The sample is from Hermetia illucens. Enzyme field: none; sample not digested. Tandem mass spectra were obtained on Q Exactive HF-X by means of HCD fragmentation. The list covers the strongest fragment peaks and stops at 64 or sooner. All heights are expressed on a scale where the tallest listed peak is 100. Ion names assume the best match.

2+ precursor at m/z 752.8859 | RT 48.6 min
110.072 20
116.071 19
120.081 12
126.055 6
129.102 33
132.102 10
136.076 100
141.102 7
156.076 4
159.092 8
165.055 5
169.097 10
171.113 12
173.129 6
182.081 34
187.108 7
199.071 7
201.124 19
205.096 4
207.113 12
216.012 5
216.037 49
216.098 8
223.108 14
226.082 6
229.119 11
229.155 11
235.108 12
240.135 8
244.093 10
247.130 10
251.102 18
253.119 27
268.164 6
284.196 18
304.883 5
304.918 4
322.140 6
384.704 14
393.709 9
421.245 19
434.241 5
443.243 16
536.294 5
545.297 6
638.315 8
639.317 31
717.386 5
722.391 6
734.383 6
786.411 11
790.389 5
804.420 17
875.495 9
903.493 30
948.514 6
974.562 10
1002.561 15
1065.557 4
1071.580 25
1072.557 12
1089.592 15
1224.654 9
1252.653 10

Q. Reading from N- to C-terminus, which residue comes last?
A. Tyrosine [Y].

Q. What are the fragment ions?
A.
- 182.081: y1
- 253.119: y2
- 717.386: b7
- 804.420: b8
- 903.493: b9
- 1002.561: b10
- 1089.592: b11
- 545.297: b11 2+
- 1252.653: b12
- 235.108: y2-H2O
- 786.411: b8-H2O
- 393.709: b8-H2O 2+
- 443.243: b9-H2O 2+
- 1071.580: b11-H2O
- 1072.557: b11-NH3
- 536.294: b11-H2O 2+
- 875.495: a9
- 974.562: a10
- 1224.654: a12
- 322.140: SYA internal
- 136.076: Imm-Y

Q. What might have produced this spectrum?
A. ARTSLTSSVVSYAY 0.99